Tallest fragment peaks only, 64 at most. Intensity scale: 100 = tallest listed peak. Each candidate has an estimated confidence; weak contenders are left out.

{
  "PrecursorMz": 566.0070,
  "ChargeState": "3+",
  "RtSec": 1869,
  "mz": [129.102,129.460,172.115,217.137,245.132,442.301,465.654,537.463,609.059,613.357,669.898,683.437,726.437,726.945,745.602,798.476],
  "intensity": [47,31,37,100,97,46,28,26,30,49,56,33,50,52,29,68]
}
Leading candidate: MIIIGEKLN[Deamidated]GAIPVVK
ID confidence: 0.90
Other contenders: nothing close
Modifications: deamidation on N9; Formula: C78H138N18O21S; Calculated monoisotopic mass: 1695.0005 Da; Mass error: -0.8 ppm; Bond coverage: 6 of 15; From protein: Methyltetrahydrofolate cobalamin methyltransferase (CPZ25_011950, A0A4P9C8U9); Position in protein: 1-16; Species: Eubacterium maltosivorans; Observed mass: 1694.999 Da
Annotation: 129.102 is y1-H2O; 217.137 is a2; 245.132 is b2; 442.301 is y4; 613.357 is y12²⁺; 669.898 is y13²⁺; 683.437 is y7; 726.437 is y14²⁺; 726.945 is y14²⁺ M+1; 798.476 is y8

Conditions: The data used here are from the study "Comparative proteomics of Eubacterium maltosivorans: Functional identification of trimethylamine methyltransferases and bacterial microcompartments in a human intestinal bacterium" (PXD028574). The sample is from Eubacterium maltosivorans. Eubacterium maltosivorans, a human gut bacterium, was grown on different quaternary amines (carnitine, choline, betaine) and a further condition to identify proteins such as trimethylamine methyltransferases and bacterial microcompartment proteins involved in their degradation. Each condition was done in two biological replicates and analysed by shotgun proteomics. Conditions of this sample: material: cells; medium: basal medium with 2.5 g/L peptone and 2.5 g/L yeast extract; treatment: betaine; dose: 20 mM; time: late exponential phase. Digestion was done with trypsin. Measured on Orbitrap Exploris 480 (HCD).